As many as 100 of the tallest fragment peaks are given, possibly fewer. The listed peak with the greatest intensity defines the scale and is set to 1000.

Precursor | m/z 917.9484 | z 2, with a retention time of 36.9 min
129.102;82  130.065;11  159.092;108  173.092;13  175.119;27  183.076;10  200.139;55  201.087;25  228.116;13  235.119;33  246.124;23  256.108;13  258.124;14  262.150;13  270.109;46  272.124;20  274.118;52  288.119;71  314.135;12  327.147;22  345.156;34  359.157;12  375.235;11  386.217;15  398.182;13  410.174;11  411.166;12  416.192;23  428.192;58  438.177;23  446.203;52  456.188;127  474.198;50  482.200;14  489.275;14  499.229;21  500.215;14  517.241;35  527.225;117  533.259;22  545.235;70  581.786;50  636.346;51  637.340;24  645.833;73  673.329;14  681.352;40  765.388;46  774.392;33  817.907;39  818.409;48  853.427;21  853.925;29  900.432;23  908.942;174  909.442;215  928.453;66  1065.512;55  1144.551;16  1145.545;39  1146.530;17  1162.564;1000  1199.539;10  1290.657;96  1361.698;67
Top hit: EASWAKPHYEFNLSR
Match probability: 99%
Precursor error: +1.3 ppm
Backbone bonds with an ion: 14 of 14
Protein: Ligand-dependent corepressor (LCOR, Q96JN0)
Species: Homo sapiens
Order not shown by the fragments: none
Fragment assignments:
159.092: imm W
173.092: a2
175.119: y1
183.076: b2-H2O
200.139: internal AK
201.087: b2
235.119: internal PH
246.124: internal SW-CO
256.108: internal SW-H2O
258.124: internal WA
262.150: y2
270.109: b3-H2O
274.118: internal SW
288.119: b3
327.147: internal ASW-H2O
345.156: internal ASW
375.235: y3
386.217: internal WAK
398.182: internal PHY
416.192: internal ASWA
446.203: a4
456.188: b4-H2O
474.198: b4
489.275: y4
517.241: a5
527.225: b5-H2O
533.259: y8++
545.235: b5
581.786: y9++
636.346: y5
645.833: y10++
673.329: b6
681.352: y11++
765.388: y6
774.392: y12++
817.907: y13++
818.409: y13++ isotope
853.427: y14++
853.925: y14++ isotope
908.942: precursor-H2O++
909.442: precursor-NH3++
928.453: y7
1065.512: y8
1144.551: y9-H2O
1145.545: y9-NH3
1162.564: y9
1199.539: b10
1290.657: y10
1361.698: y11

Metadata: The material is from Homo sapiens. Protein cleavage by trypsin. Fragmentation type: HCD.